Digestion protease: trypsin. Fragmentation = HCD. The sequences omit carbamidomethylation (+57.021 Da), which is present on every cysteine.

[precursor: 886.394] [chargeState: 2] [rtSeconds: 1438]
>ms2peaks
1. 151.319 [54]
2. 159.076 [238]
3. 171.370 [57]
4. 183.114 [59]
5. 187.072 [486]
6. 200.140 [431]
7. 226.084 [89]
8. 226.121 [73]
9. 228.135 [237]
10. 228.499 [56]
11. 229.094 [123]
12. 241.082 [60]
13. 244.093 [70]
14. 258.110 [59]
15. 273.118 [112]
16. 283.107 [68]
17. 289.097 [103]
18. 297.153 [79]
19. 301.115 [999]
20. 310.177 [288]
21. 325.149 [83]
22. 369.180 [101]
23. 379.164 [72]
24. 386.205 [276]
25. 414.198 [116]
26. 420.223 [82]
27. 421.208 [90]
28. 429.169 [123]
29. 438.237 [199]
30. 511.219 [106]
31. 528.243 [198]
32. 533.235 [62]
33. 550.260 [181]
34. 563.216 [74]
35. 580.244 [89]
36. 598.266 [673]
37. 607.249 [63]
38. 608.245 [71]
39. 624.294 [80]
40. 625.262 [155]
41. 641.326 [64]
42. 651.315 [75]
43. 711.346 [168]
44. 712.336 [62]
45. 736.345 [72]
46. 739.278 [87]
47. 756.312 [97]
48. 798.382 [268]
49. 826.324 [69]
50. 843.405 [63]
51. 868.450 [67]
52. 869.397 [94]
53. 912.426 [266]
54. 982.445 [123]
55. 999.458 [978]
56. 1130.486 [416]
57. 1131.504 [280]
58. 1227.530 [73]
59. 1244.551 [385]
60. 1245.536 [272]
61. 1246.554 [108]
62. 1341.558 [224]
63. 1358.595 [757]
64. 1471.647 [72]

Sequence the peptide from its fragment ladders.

Charge 2+ and m/z 886.394 put the neutral mass of the precursor at 1770.773 Da.

y ladder (C-terminus first), start = water + proton (19.018):
y2 310.177: +291.159 = a gap that fits K + Y (order open)
y3 438.237: +128.060 = Q
y4 598.266: +160.029 = C(+57.02)
y5 711.346: +113.080 = L/I
y6 798.382: +87.036 = S
y7 912.426: +114.044 = N
y8 999.458: +87.032 = S
y9 1130.486: +131.028 = M
Beyond the last y ion, up to the whole peptide (MH+): 641.29 = residues left unassigned

Stepping through the b ions from the N-terminus, beginning from a proton (1.007):
b 187.072: +186.065 = a gap that fits W, or A + D, or E + G (order open)
b 301.115: +114.043 = N
b 414.198: +113.083 = L/I
b 528.243: +114.045 = N

b 528.243 plus y 1130.486 differs from the neutral mass plus two protons by 114.06 = N

Together the steps give <gap 186.065>NLNNMSNSLCQ<gap 291.159>, with each open stretch written as its mass. L is written for L/I.

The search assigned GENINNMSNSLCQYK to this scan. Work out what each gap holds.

- GE: calculated 186.064, observed 186.065
- YK: calculated 291.158, observed 291.159
Peptide mass: 1770.767 Da (calculated).

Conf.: near certain
Annotated peaks: {"301.115": "b3", "999.458": "y8", "1358.595": "y11", "598.266": "y4", "187.072": "b2", "200.140": "int(NI-CO)", "1130.486": "y9", "1244.551": "y10", "310.177": "y2", "386.205": "a4", "798.382": "y6", "912.426": "y7", "159.076": "a2", "228.135": "int(NI)", "1341.558": "y11-NH3", "438.237": "y3", "528.243": "b5", "711.346": "y5", "625.262": "b6-NH3", "229.094": "int(NN)", "414.198": "b4", "273.118": "a3", "511.219": "b5-NH3", "289.097": "int(CQ)", "421.208": "y3-NH3", "226.084": "int(EN-H2O)", "420.223": "y3-H2O", "1227.530": "y10-NH3", "736.345": "y12^2", "244.093": "int(EN)", "283.107": "b3-H2O"}